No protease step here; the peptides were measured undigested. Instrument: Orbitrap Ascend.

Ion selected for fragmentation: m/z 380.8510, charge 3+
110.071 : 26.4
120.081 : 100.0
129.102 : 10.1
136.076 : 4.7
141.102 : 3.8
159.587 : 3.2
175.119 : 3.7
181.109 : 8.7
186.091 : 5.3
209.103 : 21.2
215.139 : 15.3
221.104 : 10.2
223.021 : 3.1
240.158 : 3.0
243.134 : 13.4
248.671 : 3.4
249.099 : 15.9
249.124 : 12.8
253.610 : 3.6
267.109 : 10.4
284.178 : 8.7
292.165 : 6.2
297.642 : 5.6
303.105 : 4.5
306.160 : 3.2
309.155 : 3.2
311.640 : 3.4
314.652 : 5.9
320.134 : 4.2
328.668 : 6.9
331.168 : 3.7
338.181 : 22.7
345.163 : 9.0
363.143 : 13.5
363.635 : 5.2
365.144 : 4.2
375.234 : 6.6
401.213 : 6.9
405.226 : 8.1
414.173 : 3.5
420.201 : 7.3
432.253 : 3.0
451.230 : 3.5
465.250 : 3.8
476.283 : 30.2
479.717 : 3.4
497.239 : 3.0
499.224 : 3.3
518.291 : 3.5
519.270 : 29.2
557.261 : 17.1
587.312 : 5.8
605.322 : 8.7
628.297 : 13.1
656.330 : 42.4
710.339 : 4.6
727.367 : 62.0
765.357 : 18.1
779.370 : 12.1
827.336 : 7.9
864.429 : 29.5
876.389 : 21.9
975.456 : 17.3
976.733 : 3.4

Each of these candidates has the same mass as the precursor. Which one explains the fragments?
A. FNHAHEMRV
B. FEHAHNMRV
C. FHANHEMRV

B, that is, FEHAHNMRV. b and y ion matches: 2 for A, 9 for B and 2 for C.

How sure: 0.99
Peaks accounted for: 405.226 -> y(3), 519.270 -> y(4), 656.330 -> y(5), 328.668 -> y(5)++, 727.367 -> y(6), 864.429 -> y(7), 497.239 -> y(8)++, 414.173 -> b(3), 311.640 -> b(5)++, 710.339 -> y(6)-NH3, 975.456 -> y(8)-H2O, 249.124 -> a(2), 181.109 -> internal HA-CO, 209.103 -> internal HA, 249.099 -> internal EH-H2O, 267.109 -> internal EH, 110.071 -> immonium H, 120.081 -> immonium F